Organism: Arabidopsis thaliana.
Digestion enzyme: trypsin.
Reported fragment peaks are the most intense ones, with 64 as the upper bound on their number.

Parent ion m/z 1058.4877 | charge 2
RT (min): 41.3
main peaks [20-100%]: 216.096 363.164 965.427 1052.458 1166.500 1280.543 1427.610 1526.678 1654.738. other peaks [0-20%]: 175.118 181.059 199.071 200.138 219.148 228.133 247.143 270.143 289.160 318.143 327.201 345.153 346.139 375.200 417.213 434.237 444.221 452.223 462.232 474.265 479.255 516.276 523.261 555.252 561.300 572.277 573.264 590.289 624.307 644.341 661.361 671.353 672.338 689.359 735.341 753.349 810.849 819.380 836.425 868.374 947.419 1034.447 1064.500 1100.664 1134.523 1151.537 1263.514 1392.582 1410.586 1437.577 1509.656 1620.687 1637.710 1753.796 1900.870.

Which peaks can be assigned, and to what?
- y1 +R, 175.118
- y2 +N, 289.160
- y3 +Y, 452.223
- y4 +A, 523.261
- y5 +T, 624.307
- y6 +E, 753.349
- y7 +D, 868.374
- y8 +P, 965.427
- y9 +S, 1052.458
- y10 +N, 1166.500
- y11 +N, 1280.543
- y12 +F, 1427.610
- y13 +V, 1526.678
- y14 +Q, 1654.738
- y15 +V, 1753.796
- y16 +F, 1900.870
- b2 +SQ, 216.096
- b3 +F, 363.164
- b4 +V, 462.232
- b5 +Q, 590.289
- b6 +V, 689.359
- b7 +F, 836.425
- b9 +NN, 1064.500
- b10 +S, 1151.537
- y6-H2O, 735.341
- y8-H2O, 947.419
- y9-H2O, 1034.447
- y11-NH3, 1263.514
- y12-NH3, 1410.586
- y13-NH3, 1509.656
- y14-NH3, 1637.710
- b2-NH3, 199.071
- b3-H2O, 345.153
- b3-NH3, 346.139
- b4-H2O, 444.221
- b5-H2O, 572.277
- b5-NH3, 573.264
- b6-H2O, 671.353
- b6-NH3, 672.338
- b10-NH3, 1134.523
- a4, 434.237
- a6, 661.361
- internal-VQ-CO, 200.138
- internal-FV-CO, 219.148
- internal-VQ, 228.133
- internal-FV, 247.143
- internal-VQV, 327.201
- internal-QFV, 375.200
- internal-FVQV, 474.265

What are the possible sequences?
1) SQFVQVFNNSPDETAYNR	0.99

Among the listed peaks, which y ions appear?
y1, y2, y3, y4, y5, y6, y7, y8, y9, y10, y11, y12, y13, y14, y15 and y16.